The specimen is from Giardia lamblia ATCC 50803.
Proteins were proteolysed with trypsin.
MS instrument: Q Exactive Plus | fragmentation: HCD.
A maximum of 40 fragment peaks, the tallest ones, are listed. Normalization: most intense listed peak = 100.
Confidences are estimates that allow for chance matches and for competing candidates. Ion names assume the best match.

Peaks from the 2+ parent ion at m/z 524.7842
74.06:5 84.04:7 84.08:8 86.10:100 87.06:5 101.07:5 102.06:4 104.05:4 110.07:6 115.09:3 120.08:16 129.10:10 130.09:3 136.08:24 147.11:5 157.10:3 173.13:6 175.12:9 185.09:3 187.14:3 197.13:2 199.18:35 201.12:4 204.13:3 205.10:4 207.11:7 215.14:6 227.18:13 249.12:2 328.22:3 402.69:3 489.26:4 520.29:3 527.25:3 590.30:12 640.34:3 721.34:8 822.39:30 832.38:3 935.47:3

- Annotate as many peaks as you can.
  175.12 y1 +R, 489.26 y3 +WQ, 590.30 y4 +T, 721.34 y5 +M, 822.39 y6 +T, 935.47 y7 +L, 227.18 b2 +LL, 328.22 b3 +T, 402.69 y6-H2O++, 199.18 a2, 187.14 internal LT-CO, 197.13 internal LT-H2O, 215.14 internal LT, 74.06 imm(T), 84.04 imm(Q-NH3), 86.10 imm(L/I), 101.07 imm(Q), 104.05 imm(M)

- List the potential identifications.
  - LLTMTWQR (99%)

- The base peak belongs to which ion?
  The peak at m/z 86.10 is the ion imm(L/I), which here means the immonium ion of leucine or isoleucine.

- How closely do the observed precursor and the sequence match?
  With a calculated m/z of 524.7840, the error comes to +0.3 ppm.

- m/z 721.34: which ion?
  The signal at m/z 721.34 corresponds to y5, namely the last 5 residues (MTWQR), charge 1+.